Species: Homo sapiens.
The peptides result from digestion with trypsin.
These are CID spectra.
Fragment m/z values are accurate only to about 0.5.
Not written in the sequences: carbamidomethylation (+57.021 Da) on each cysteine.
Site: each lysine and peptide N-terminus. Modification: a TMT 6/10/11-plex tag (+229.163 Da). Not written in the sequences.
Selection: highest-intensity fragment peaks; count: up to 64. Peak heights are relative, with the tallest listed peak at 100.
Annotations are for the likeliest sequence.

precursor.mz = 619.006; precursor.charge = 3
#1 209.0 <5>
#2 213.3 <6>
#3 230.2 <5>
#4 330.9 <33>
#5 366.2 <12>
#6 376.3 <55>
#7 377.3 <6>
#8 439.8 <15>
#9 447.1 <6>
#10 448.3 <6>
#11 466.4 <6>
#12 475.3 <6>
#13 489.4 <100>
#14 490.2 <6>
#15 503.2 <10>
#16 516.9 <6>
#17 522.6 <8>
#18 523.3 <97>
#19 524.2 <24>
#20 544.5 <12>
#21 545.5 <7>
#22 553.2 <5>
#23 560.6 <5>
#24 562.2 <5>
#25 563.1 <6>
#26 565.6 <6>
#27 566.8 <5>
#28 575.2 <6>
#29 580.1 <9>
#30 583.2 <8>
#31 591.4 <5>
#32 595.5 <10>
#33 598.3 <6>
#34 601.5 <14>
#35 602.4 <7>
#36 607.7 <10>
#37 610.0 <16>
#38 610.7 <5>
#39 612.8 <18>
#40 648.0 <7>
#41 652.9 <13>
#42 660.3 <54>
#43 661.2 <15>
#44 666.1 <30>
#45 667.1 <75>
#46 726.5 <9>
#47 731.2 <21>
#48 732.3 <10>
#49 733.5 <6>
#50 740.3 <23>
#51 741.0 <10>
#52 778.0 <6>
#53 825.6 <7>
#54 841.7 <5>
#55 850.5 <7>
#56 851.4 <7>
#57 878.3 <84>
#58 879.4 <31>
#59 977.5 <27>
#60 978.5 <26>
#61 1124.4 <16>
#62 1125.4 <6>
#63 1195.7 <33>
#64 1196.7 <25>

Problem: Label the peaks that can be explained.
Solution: 330.9 (y3++), 366.2 (y4++), 376.3 (y1), 377.3 (y1 iso1), 439.8 (b6++ or y5++), 475.3 (a3), 489.4 (y6++ or b7++), 503.2 (b3), 523.3 (y2), 524.2 (y2 iso1), 595.5 (y8++), 598.3 (b9++), 660.3 (y3), 661.2 (y3 iso1), 666.1 (b4), 667.1 (b10++), 731.2 (y4 or b11-H2O++), 740.3 (b11++), 778.0 (y11++), 878.3 (y5 or b6), 977.5 (y6 or b7), 1124.4 (b8), 1125.4 (b8 iso1), 1195.7 (b9), 1196.7 (b9 iso1)

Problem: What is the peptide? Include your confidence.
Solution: AAMYPDVFAHFK
Confidence in the match: secure

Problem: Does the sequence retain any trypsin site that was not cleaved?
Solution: Zero.

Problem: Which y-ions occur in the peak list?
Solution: y1, y2, y3, y4, y8 and y11.